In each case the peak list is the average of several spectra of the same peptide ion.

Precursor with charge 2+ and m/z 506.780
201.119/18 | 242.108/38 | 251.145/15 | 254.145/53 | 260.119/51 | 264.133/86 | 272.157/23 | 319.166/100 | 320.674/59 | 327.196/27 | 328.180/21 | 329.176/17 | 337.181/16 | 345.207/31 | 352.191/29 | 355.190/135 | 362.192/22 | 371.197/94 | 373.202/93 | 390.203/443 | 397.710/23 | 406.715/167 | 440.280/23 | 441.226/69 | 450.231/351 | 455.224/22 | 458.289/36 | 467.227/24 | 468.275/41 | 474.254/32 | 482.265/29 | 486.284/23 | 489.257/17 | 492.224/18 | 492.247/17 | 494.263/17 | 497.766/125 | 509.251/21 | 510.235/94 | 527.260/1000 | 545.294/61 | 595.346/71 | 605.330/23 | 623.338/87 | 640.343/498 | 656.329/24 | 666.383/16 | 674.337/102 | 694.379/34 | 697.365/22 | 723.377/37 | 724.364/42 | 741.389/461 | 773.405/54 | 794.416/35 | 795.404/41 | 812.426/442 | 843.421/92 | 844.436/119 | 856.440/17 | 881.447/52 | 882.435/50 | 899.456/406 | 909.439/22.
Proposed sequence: LSATLHASGR
Posterior probability: 0.99
Lower-ranked matches: -
Chemical formula: C42H73N15O14; Bond coverage: 7 of 9; From protein: Polyamine oxidase 1 (MPAO1, O64411); Protein positions: 154-163; Taxon: Zea mays; Order not fixed by the main ion series: S8-R10
Annotation: 201.12 is b_2, 242.11 is internal-SAT-H2O, 251.15 is internal-LH, 254.15 is b_3-H2O, 260.12 is internal-SAT, 264.13 is y_5 2+, 272.16 is b_3, 319.17 is y_3, 320.67 is y_6 2+, 345.21 is a_4, 352.19 is internal-TLH, 355.19 is b_4-H2O, 362.19 is y_7-H2O 2+, 371.20 is y_7 2+, 373.20 is b_4, 390.20 is y_4, 397.71 is y_8-H2O 2+, 406.72 is y_8 2+, 441.23 is y_9-H2O 2+, 450.23 is y_9 2+, 458.29 is a_5, 468.28 is b_5-H2O, 486.28 is b_5, 497.77 is prec-H2O 2+, 509.25 is y_5-H2O, 510.24 is y_5-NH3, 527.26 is y_5, 595.35 is a_6, 605.33 is b_6-H2O, 623.34 is b_6, 640.34 is y_6, 666.38 is a_7, 694.38 is b_7, 723.38 is y_7-H2O, 724.36 is y_7-NH3, 741.39 is y_7, 794.42 is y_8-H2O, 795.40 is y_8-NH3, 812.43 is y_8, 881.45 is y_9-H2O, 882.44 is y_9-NH3, 899.46 is y_9

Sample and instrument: This one is from Zea mays. The fragments were produced by CID.